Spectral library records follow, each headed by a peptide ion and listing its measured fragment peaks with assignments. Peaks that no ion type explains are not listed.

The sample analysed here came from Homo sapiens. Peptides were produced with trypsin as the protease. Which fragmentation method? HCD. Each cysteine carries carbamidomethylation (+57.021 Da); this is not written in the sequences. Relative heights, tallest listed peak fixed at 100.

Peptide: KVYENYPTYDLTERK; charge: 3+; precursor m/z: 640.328
```text
(129.103, 61) y1-H2O
(136.077, 100) imm. Y
(171.114, 9) int(PT-CO)
(181.098, 7) int(PT-H2O)
(199.109, 7) int(PT)
(228.172, 5) b2
(293.115, 8) int(YE)
(303.216, 8) y2
(323.700, 8) y5^2+
(381.213, 5) y6^2+
(407.158, 15) int(YEN)
(432.258, 6) y3
(477.198, 13) int(PTYD)
(533.308, 35) y4
(561.796, 18) y9^2+
(570.222, 9) int(YENY)
(617.296, 16) b5-NH3
(634.325, 16) b5
(646.394, 26) y5
(761.420, 44) y6
(780.361, 18) b6-NH3
(797.386, 33) b6
(846.404, 7) y13^2+
(924.486, 30) y7
(977.487, 12) b8-H2O
(995.487, 11) b8
(1025.535, 26) y8
(1104.565, 8) y9-H2O
(1122.591, 39) y9
```
Conf.: 99%